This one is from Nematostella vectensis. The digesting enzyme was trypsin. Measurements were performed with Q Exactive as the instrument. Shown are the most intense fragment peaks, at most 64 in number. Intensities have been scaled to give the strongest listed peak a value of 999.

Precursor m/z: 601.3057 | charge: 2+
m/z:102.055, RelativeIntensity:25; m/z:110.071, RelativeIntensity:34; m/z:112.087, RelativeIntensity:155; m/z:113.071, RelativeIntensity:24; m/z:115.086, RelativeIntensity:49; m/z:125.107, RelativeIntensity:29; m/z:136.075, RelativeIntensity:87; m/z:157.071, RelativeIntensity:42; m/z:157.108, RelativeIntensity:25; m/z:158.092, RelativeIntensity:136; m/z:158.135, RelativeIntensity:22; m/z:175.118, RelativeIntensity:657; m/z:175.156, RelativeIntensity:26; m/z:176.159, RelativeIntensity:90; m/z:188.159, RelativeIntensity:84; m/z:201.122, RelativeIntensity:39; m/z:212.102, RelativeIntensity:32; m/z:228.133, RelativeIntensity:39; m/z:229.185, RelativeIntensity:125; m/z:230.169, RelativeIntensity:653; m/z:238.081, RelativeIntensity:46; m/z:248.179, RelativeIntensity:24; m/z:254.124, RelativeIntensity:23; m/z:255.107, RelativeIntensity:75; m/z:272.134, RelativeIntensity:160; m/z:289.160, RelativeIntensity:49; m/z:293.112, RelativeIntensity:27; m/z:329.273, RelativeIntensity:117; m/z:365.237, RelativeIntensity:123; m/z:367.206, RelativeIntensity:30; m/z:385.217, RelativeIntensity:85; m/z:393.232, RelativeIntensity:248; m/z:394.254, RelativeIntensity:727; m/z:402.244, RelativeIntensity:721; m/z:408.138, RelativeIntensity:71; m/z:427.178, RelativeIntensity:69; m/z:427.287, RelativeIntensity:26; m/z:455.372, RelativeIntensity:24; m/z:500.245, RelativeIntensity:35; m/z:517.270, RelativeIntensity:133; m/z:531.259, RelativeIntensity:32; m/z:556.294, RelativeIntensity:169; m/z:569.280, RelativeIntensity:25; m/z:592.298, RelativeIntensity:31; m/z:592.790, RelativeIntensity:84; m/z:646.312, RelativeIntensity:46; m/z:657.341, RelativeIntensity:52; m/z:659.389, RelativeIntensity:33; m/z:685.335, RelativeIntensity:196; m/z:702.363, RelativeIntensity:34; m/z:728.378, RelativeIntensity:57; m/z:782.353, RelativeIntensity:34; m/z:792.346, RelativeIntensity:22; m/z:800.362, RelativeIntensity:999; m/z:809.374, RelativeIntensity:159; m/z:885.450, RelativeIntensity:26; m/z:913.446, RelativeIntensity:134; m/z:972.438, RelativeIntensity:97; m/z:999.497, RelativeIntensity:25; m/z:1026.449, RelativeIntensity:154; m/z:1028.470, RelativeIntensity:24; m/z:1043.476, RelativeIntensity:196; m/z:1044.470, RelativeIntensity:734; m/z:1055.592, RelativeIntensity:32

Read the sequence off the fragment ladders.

The precursor m/z of 601.3057 at charge 2+ translates to a neutral mass of 1200.597 Da.

y ladder from the C-terminus, baseline water + proton = 19.018:
y1 175.118: +156.100 = R
y2 289.160: +114.042 = N
y3 402.244: +113.084 = L/I
y4 517.270: +115.026 = D
y5 646.312: +129.042 = E
y6 809.374: +163.062 = Y
Mass difference, last y ion to MH+: 392.23 = Y with the terminal +229.16

Start at 1.007 (a proton) and follow the b series from the N-terminus:
b1 393.232: +392.225 = Y with the terminal +229.16
b2 556.294: +163.062 = Y
b3 685.335: +129.041 = E
b4 800.362: +115.027 = D
b5 913.446: +113.084 = L/I
MH+ less water exceeds the last b ion by 270.15, corresponding to a gap that may be N + R (this step gives no order)

The matching sequence is [TMT6plex]-YYEDLNR, which has a calculated mass of 1200.598 Da. Note that the steps do not separate L from I.

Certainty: 0.99
Peak assignments: 800.362 [b4] | 402.244 [y3] | 175.118 [y1] | 230.169 [tag ion] | 393.232 [b1] | 685.335 [b3] | 556.294 [b2] | 272.134 [y2-NH3] | 809.374 [y6] | 112.087 [imm(R-NH3)] | 158.092 [y1-NH3] | 913.446 [b5] | 517.270 [y4] | 365.237 [a1] | 136.075 [imm(Y)] | 385.217 [y3-NH3] | 592.790 [precursor-NH3^2] | 408.138 [internal YED] | 657.341 [a3] | 289.160 [y2] | 646.312 [y5] | 228.133 [internal LN] | 500.245 [y4-NH3] | 782.353 [b4-H2O] | 592.298 [precursor-H2O^2] | 293.112 [internal YE] | 885.450 [a5] | 102.055 [imm(E)] | 157.108 [y1-H2O] | 792.346 [y6-NH3]